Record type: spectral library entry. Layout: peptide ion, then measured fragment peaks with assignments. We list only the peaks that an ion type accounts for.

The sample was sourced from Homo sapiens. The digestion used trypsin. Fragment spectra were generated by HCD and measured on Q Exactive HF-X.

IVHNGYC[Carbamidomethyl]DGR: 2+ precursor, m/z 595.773
110.071 | 0.620 <immonium H>
158.092 | 0.056 <y1-17>
185.164 | 0.203 <a2>
232.140 | 0.512 <y2>
237.135 | 0.109 <internal VH>
252.109 | 0.209 <internal HN>
332.206 | 0.066 <b3-18>
350.218 | 0.210 <b3>
480.690 | 0.047 <y8-18^2>
481.184 | 0.313 <y8-17^2>
489.696 | 1.000 <y8^2>
539.231 | 0.132 <y9^2>
670.263 | 0.073 <y5>
727.283 | 0.451 <y6>
824.298 | 0.096 <y7-17>
841.326 | 0.685 <y7>
978.381 | 0.346 <y8>
Match probability: 99%

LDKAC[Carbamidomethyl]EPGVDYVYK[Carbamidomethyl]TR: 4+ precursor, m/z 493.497
102.055 | 0.144 <immonium E>
133.043 | 0.139 <immonium C(cam)>
136.076 | 0.732 <immonium Y>
155.081 | 0.207 <internal PG>
175.120 | 0.189 <y1>
201.123 | 0.112 <a2>
229.118 | 0.085 <b2>
254.150 | 0.097 <internal PGV>
272.125 | 0.119 <internal GVD>
276.166 | 0.111 <y2>
369.177 | 0.355 <internal PGVD>
418.887 | 0.154 <y10^3>
461.284 | 0.273 <y3>
501.258 | 0.091 <y7^2>
579.304 | 0.156 <y9^2>
624.347 | 1.000 <y4>
627.829 | 0.242 <y10^2>
717.325 | 0.095 <b6>
723.424 | 0.324 <y5>
886.473 | 0.243 <y6>
1001.504 | 0.334 <y7>
Match probability: 90%

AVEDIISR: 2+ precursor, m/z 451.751
102.056 | 0.110 <immonium E>
143.118 | 1.000 <a2>
158.093 | 0.069 <y1-17>
171.112 | 0.273 <b2>
175.119 | 0.332 <y1>
229.118 | 0.057 <internal VE>
245.077 | 0.056 <internal ED>
245.127 | 0.057 <y2-17>
262.152 | 0.138 <y2>
375.234 | 0.225 <y3>
488.318 | 0.299 <y4>
603.350 | 0.286 <y5>
714.373 | 0.091 <y6-18>
732.389 | 0.860 <y6>
Match probability: 99%